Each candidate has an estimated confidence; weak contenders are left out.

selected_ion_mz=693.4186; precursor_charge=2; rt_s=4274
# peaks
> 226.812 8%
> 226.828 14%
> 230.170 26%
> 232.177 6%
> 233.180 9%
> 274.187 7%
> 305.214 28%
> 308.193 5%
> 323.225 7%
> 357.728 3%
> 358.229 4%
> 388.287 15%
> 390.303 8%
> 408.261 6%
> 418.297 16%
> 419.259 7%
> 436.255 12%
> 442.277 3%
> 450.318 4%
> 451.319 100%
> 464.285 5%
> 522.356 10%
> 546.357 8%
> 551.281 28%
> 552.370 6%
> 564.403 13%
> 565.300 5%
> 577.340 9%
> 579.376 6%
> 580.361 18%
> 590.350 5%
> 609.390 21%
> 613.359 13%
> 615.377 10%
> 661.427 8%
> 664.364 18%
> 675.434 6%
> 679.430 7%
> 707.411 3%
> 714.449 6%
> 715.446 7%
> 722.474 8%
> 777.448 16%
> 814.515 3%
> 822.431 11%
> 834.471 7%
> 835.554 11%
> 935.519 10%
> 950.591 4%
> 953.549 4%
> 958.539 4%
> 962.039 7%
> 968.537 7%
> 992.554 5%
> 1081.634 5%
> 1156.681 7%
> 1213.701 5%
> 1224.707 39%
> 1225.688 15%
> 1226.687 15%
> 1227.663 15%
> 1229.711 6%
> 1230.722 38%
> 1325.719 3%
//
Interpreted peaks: 451.319 y1, 552.370 y2, 609.390 y3, 722.474 y4, 835.554 y5, 950.591 y6, 436.255 b1, 551.281 b2, 664.364 b3, 777.448 b4, 834.471 b5, 935.519 b6, 408.261 a1, 305.214 whole tag
Leading candidate: [TMTpro]-MDLLGTK[TMTpro] (99%)
Modified residues: a TMTpro tag on the N-terminus and a TMTpro tag on K7
Elemental formula: C49[13C]14H110N10[15N]4O17S
Calculated mass: 1384.8245 Da
Precursor mass error: -1.3 ppm
Explained intensity: 37%
Backbone bonds with an ion: 6 of 6
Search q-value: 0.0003
Protein match: Oxidoreductase (Bd1317, Q6MNE1)
Position in protein: 171-177
Neutral mass: 1384.823 Da
Order not shown by the fragments: none
Further peaks fit a co-eluting peptide: [TMTpro]-ISMADLK[TMTpro], 2+, precursor 693.42. Ions: 564.403 y2, 679.430 y3, 707.411 b4, 822.431 b5, 968.537 y6

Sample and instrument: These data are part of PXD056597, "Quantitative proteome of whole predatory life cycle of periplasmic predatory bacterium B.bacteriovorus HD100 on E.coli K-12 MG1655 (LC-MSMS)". The sample is from Bdellovibrio bacteriovorus HD100. Recorded for this sample: strain: HD100 and K-12 MG1655; material: cell pellet; genotype: wild type; medium: Ca/HEPES buffer. Proteins were digested with trypsin. Recorded on Orbitrap Fusion Lumos.